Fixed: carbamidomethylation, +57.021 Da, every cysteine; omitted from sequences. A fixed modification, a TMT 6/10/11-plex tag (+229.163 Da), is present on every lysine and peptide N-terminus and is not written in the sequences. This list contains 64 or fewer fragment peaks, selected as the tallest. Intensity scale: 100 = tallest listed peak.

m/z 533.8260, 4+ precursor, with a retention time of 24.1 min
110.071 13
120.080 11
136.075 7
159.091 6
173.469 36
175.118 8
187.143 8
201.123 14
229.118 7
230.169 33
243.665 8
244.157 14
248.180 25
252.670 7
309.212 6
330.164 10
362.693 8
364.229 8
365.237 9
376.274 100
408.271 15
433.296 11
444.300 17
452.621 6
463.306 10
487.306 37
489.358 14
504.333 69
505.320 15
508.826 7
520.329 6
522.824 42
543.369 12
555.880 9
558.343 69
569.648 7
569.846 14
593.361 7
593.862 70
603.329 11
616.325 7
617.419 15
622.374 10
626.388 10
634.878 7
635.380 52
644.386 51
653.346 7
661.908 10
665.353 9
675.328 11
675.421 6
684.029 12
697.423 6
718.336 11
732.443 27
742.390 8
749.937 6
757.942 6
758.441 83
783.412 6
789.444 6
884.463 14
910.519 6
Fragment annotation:
201.123  int. LD-CO
229.118  int. LD
230.169  whole tag
244.157  y2-NH3^2+
252.670  y2^2+
309.212  y3^2+
330.164  int. TLD
376.274  y1
408.271  b3^2+
487.306  b5^2+
504.333  y2
522.824  b6^2+
558.343  b7^2+
593.862  b8^2+
617.419  y3
635.380  b9-H2O^2+
644.386  b9^2+
732.443  y4
758.441  b11^2+
Proposed sequence: KLDASAAATLDIQK (secure, 99%)
Explained intensity: 61%
Backbone bonds with an ion: 10 of 13
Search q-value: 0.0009
Protein: Transaldolase (CTHT_0013420, G0S1F6)
Protein's organism: Chaetomium thermophilum

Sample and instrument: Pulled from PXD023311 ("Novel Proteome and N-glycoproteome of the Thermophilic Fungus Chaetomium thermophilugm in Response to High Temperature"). Material from Thermochaetoides thermophila was analysed. Recorded for this sample: strain: CGMCC 3.17990; material: mycelium; medium: CCM medium; time: 3 days growth; temperature: 30, 50 and 55 °C mixed in one TMT set; fraction: 11. Enzyme used for proteolysis: trypsin. Instrument = Q Exactive Plus; fragmentation = HCD.